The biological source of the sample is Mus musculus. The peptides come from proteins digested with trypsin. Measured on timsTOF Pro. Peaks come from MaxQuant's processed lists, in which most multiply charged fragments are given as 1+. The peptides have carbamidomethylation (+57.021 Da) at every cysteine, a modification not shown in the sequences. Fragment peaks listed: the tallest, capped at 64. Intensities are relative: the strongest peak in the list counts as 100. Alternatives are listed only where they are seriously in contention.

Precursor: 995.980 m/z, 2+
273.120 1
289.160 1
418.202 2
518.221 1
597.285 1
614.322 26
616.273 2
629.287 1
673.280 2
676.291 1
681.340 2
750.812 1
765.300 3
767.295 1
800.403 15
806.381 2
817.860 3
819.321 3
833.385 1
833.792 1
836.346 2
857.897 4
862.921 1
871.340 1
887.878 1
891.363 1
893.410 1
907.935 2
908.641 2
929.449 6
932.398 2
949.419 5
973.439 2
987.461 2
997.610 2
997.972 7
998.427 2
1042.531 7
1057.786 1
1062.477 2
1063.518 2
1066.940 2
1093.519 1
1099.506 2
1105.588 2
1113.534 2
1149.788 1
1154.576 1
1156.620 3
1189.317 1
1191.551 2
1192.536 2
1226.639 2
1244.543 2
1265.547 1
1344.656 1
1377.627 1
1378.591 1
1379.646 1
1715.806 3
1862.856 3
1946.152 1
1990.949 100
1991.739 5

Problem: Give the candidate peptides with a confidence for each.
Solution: LYSGDNDAILEWPVENR - 0.99

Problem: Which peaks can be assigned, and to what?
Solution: y2 at 289.160; y3 at 418.202; b5-H2O at 518.221; y5-NH3 at 597.285; y5 at 614.322; b7 at 765.300; y6 at 800.403; b8-NH3 at 819.321; b8 at 836.346; y15++ at 857.897; y7 at 929.449; b9-NH3 at 932.398; b9 at 949.419; p-NH3++ at 987.461; y8 at 1042.531; b11 at 1191.551; y10 at 1226.639; b12 at 1377.627; p at 1990.949

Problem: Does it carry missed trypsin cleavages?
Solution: It has none.

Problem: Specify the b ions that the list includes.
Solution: b7, b8, b9, b11 and b12.

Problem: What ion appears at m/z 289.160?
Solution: Peak m/z 289.160 -> y2: the last 2 residues (NR), charge 1+.

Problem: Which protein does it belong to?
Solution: Meprin A subunit alpha (Mep1a, P28825), residues 489 to 505.